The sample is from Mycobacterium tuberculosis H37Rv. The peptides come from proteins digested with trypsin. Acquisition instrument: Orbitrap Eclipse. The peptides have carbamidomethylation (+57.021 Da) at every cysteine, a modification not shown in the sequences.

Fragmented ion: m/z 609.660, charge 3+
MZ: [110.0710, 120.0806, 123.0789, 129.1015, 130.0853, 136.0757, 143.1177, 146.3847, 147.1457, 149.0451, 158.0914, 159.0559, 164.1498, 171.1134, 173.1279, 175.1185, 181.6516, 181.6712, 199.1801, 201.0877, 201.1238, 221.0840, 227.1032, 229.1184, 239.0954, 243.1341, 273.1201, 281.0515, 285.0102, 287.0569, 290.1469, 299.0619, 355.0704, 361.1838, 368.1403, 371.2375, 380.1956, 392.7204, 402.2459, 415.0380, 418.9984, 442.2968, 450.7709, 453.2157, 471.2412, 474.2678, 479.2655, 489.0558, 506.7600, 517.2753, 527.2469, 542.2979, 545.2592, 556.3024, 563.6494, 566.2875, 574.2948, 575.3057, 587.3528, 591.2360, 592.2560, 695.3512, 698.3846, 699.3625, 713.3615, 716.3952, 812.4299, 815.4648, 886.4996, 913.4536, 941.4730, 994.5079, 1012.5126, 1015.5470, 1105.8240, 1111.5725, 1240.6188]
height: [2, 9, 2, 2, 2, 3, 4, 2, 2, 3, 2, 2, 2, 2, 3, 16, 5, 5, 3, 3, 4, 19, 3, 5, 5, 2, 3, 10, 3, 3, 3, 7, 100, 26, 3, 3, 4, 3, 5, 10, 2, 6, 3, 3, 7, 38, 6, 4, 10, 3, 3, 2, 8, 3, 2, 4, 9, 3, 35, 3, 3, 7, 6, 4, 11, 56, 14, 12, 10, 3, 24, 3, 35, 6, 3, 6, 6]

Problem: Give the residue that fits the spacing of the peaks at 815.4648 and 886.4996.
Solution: The gap amounts to 71.0348; the matching residue is alanine (A) at residue mass 71.0371.

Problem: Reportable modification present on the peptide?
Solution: None to report.

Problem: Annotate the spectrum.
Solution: 110.0710 Imm-H | 120.0806 Imm-F | 143.1177 int. AV-28 | 158.0914 y1-17 | 171.1134 int. AV | 175.1185 y1 | 201.0877 int. EA | 201.1238 int. VE-28 | 229.1184 int. VE | 243.1341 b2 | 273.1201 y2-17 | 290.1469 y2 | 361.1838 y3 | 380.1956 b3 | 471.2412 b8^2+ | 474.2678 y4 | 479.2655 b4 | 506.7600 b9^2+ | 566.2875 b5 | 587.3528 y5 | 695.3512 b6-18 | 698.3846 y6-18 | 699.3625 y6-17 | 713.3615 b6 | 716.3952 y6 | 812.4299 b7 | 815.4648 y7 | 886.4996 y8 | 941.4730 b8 | 994.5079 b9-18 | 1012.5126 b9 | 1015.5470 y9 | 1111.5725 b10 | 1240.6188 b11

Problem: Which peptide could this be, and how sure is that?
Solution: IEHVSFVEAVELLADR (99%)